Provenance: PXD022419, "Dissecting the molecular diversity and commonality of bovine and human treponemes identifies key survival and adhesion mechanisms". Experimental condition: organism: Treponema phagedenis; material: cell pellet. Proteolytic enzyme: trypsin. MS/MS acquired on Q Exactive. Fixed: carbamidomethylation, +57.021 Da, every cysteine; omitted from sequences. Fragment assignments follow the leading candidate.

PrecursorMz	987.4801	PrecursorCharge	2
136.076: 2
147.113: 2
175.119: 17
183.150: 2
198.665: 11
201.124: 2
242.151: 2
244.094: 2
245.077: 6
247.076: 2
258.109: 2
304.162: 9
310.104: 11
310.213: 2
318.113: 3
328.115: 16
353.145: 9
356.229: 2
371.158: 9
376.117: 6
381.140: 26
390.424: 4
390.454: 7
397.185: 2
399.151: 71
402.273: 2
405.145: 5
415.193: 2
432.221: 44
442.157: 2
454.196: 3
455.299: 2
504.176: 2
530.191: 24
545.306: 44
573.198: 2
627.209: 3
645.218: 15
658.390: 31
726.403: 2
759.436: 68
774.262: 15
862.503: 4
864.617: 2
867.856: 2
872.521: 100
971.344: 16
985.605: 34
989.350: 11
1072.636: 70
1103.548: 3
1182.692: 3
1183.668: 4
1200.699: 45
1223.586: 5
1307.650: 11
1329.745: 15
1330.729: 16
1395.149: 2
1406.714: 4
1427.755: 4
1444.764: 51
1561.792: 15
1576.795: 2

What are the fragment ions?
{"175.119": "y(1) +R", "304.162": "y(2) +E", "432.221": "y(3) +Q", "545.306": "y(4) +I", "658.390": "y(5) +L", "759.436": "y(6) +T", "872.521": "y(7) +L", "985.605": "y(8) +I", "1072.636": "y(9) +S", "1200.699": "y(10) +Q", "1329.745": "y(11) +E", "1444.764": "y(12) +D", "328.115": "b(3) +[-17.0265]-QES", "399.151": "b(4) +A", "530.191": "b(5) +M", "645.218": "b(6) +D", "774.262": "b(7) +E", "989.350": "b(9) +QS", "415.193": "y(3)-NH3", "1182.692": "y(10)-H2O", "1183.668": "y(10)-NH3", "310.104": "b(3)-H2O", "381.140": "b(4)-H2O", "627.209": "b(6)-H2O", "971.344": "b(9)-H2O", "371.158": "a(4)", "201.124": "SI internal", "242.151": "IQ internal", "245.077": "DE internal", "247.076": "MD internal", "258.109": "EQ internal", "318.113": "AMD internal", "376.117": "MDE internal", "405.145": "SAMD internal", "504.176": "MDEQ internal"}

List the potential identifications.
[-17.0265]-QESAMDEQSILTLIQER (confidence 0.99)

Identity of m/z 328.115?
Peak at m/z 328.115, assigned b(3): the first 3 residues (QES), charge 1+.

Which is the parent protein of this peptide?
Cysteine--tRNA ligase (cysS, A0A0B7GS82, Treponema phagedenis), residues 432 to 448.